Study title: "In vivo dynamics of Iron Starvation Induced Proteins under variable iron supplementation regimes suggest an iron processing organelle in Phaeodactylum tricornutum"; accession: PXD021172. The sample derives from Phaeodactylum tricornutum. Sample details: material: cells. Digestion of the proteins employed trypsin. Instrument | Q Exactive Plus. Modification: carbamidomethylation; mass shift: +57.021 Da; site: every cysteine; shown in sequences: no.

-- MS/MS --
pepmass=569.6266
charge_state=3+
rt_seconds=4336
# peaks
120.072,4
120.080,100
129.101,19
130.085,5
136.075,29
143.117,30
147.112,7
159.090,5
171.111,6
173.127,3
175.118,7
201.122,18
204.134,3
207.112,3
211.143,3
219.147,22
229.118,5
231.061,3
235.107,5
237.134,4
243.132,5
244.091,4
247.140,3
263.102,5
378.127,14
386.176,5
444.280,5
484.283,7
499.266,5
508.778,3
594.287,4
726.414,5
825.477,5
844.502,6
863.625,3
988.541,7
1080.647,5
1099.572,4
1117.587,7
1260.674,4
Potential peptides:
1. VFDDIEYVLEHSLK	0.99
Mods: none
Formula: C79H119N17O25
Calculated monoisotopic mass: 1705.8563 Da
Intensity explained: 72%
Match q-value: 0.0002
Peak assignments: 120.080 (imm F), 129.101 (y1-H2O), 130.085 (y1-NH3), 136.075 (imm Y), 147.112 (y1), 173.127 (int(SL-CO)), 201.122 (int(SL)), 219.147 (a2), 229.118 (int(DI)), 231.061 (int(DD)), 235.107 (int(FD-CO)), 243.132 (int(IE)), 247.140 (b2), 263.102 (int(FD)), 378.127 (int(FDD)), 484.283 (y4), 726.414 (y6), 825.477 (y7), 988.541 (y8), 1099.572 (y9-H2O), 1117.587 (y9)